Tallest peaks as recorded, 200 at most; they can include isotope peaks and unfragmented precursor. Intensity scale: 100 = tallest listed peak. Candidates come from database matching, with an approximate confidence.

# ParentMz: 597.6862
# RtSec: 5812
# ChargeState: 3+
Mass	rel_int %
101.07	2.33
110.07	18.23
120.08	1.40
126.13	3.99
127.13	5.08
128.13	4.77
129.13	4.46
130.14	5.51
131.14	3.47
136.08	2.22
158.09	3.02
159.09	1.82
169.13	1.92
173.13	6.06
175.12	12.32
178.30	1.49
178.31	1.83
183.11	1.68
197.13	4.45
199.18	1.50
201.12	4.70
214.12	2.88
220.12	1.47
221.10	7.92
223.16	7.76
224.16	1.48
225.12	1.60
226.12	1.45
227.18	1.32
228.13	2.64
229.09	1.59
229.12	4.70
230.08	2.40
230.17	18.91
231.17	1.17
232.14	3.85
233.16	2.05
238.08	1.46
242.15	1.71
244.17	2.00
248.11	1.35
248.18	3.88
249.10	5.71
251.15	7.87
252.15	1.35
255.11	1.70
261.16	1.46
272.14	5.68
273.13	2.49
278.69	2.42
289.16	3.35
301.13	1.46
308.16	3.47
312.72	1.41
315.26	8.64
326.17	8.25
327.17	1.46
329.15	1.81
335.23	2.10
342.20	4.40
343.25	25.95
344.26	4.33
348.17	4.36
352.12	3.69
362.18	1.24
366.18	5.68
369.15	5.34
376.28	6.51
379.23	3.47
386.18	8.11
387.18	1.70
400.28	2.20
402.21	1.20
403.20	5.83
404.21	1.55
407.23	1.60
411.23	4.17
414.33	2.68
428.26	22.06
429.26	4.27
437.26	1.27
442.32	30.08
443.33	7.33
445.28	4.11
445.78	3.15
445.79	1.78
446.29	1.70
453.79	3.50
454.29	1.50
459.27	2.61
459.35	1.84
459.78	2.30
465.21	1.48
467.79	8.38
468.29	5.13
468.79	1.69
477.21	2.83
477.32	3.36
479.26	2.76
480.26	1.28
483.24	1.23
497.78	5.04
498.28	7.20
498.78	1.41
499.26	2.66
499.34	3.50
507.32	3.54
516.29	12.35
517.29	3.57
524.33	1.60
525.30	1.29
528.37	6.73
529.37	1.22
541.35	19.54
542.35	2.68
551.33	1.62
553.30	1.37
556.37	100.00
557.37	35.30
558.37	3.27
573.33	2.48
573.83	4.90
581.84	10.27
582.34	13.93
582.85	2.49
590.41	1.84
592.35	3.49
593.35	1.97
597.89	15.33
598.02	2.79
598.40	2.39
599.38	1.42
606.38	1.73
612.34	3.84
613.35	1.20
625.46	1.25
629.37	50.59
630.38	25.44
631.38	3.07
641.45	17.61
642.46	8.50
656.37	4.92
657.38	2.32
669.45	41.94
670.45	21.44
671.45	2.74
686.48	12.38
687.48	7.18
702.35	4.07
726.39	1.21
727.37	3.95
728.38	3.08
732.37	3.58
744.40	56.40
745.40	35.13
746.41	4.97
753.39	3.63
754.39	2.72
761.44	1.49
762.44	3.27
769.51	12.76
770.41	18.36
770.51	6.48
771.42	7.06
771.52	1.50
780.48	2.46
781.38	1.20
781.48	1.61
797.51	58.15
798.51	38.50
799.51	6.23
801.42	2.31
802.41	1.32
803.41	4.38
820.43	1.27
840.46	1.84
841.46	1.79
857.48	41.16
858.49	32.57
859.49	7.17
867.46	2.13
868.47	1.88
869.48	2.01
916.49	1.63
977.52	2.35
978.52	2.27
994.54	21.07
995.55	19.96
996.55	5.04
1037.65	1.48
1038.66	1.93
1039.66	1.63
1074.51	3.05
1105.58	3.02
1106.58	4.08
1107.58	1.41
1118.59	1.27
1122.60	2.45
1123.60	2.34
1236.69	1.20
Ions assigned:
175.12,y1 +R
289.16,y2 +N
403.20,y3 +N
516.29,y4 +L
629.37,y5 +L
744.40,y6 +D
857.48,y7 +L
994.54,y8 +H
497.78,y8(2+)
1122.60,y9 +Q
343.25,b1 +[+229.1629]-L
442.32,b2 +V
556.37,b3 +N
669.45,b4 +L
797.51,b5 +Q
467.79,b6(2+) +H
524.33,b7(2+) +L
581.84,b8(2+) +D
158.09,y1-NH3
272.14,y2-NH3
386.18,y3-NH3
498.28,y4-H2O
499.26,y4-NH3
612.34,y5-NH3
726.39,y6-H2O
727.37,y6-NH3
840.46,y7-NH3
977.52,y8-NH3
1105.58,y9-NH3
780.48,b5-NH3
459.27,b6-NH3(2+)
573.33,b8-NH3(2+)
315.26,a1
414.33,a2
528.37,a3
641.45,a4
769.51,a5
199.18,LL-CO internal
201.12,LD-CO internal
214.12,VN internal
223.16,HL-CO internal
227.18,LL internal
228.13,NL internal
229.09,NN internal
229.12,LD internal
242.15,LQ internal
251.15,HL internal
342.20,LDL internal
366.18,HLD internal
479.26,HLDL internal
101.07,imm. Q
110.07,imm. H
230.17,intact tag
126.13,reporter
127.13,reporter
128.13,reporter
129.13,reporter
130.14,reporter
131.14,reporter
224.16,HL-CO internal isotope
231.17,intact tag isotope
252.15,HL internal isotope
344.26,b1 isotope
387.18,y3-NH3 isotope
404.21,y3 isotope
443.33,b2 isotope
459.78,b6-NH3(2+) isotope
468.29,b6(2+) isotope
468.79,b6(2+) 2nd isotope
480.26,HLDL internal isotope
517.29,y4 isotope
529.37,a3 isotope
557.37,b3 isotope
558.37,b3 2nd isotope
582.34,b8(2+) isotope
582.85,b8(2+) 2nd isotope
613.35,y5-NH3 isotope
630.38,y5 isotope
631.38,y5 2nd isotope
642.46,a4 isotope
670.45,b4 isotope
671.45,b4 2nd isotope
728.38,y6-NH3 isotope
745.40,y6 isotope
746.41,y6 2nd isotope
770.51,a5 isotope
771.52,a5 2nd isotope
781.48,b5-NH3 isotope
798.51,b5 isotope
799.51,b5 2nd isotope
841.46,y7-NH3 isotope
858.49,y7 isotope
859.49,y7 2nd isotope
978.52,y8-NH3 isotope
995.55,y8 isotope
996.55,y8 2nd isotope
1106.58,y9-NH3 isotope
1107.58,y9-NH3 2nd isotope
1123.60,y9 isotope
Candidates: {"[+229.1629]-LVNLQHLDLLNNR": 0.99}
Monoisotopic mass: 1790.0366 Da
Precursor mass error: +0.1 ppm
Share of listed intensity explained: 75%
Bond coverage: 12 of 12
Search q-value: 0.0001
Organism: Mus musculus
Neutral mass: 1790.037 Da

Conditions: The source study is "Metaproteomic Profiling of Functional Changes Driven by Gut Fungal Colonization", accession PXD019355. The specimen is from Mus musculus. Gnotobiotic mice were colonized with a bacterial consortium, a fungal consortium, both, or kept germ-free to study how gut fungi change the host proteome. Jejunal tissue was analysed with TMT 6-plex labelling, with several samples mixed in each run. Recorded for this sample: material: jejunal tissue. The sample was digested using trypsin. For these measurements the instrument was Orbitrap Fusion Lumos and fragmentation was done by HCD.